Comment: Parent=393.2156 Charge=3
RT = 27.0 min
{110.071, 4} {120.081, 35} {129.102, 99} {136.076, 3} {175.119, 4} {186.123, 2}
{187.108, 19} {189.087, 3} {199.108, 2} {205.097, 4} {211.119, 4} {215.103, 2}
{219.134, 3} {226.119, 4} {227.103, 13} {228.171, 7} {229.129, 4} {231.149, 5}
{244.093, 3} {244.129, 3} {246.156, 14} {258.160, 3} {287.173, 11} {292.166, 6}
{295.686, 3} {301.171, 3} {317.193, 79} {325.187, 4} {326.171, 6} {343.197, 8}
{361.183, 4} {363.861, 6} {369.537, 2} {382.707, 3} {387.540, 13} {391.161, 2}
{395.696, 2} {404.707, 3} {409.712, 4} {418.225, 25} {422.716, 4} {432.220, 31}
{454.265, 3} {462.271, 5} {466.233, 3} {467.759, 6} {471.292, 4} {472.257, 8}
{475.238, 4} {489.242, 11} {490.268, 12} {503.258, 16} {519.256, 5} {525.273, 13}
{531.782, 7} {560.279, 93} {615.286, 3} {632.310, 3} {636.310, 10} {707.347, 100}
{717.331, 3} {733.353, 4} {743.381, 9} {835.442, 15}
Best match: KDVKFGADARA
Certainty: 0.99
Other contenders: -
Molecular formula: C51H84N16O16 | Calculated mass: 1176.6251 Da | Cleavages seen: 9 of 10 | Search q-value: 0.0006 | Neutral mass: 1176.625 Da | Residues whose order the peaks leave open: R10-A11
Peak identities: 120.081 = Imm-F, 187.108 = internal DV-CO, 205.097 = internal FG, 215.103 = internal DV, 226.119 = b_2-H2O, 227.103 = b_2-NH3, 228.171 = internal VK, 229.129 = y_2-NH3, 244.093 = internal GAD, 244.129 = b_2, 246.156 = y_2, 301.171 = b_5-NH3++, 317.193 = y_3, 325.187 = b_3-H2O, 326.171 = b_3-NH3, 343.197 = b_3, 387.540 = precursor-NH3+++, 391.161 = internal FGAD, 409.712 = y_8-NH3++, 418.225 = y_8++, 422.716 = b_8-NH3++, 432.220 = y_4, 454.265 = b_4-NH3, 467.759 = y_9++, 471.292 = b_4, 490.268 = internal DVKF, 503.258 = y_5, 525.273 = y_10++, 560.279 = y_6, 707.347 = y_7, 835.442 = y_8

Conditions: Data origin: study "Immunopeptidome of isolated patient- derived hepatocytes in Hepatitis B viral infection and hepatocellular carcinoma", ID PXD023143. The sample derives from Homo sapiens. Sample conditions: extract: HLA-I bound peptides (immunoprecipitation). The peptides went into the measurement without being digested by a protease. Instrument and fragmentation method: Orbitrap Fusion Lumos, HCD.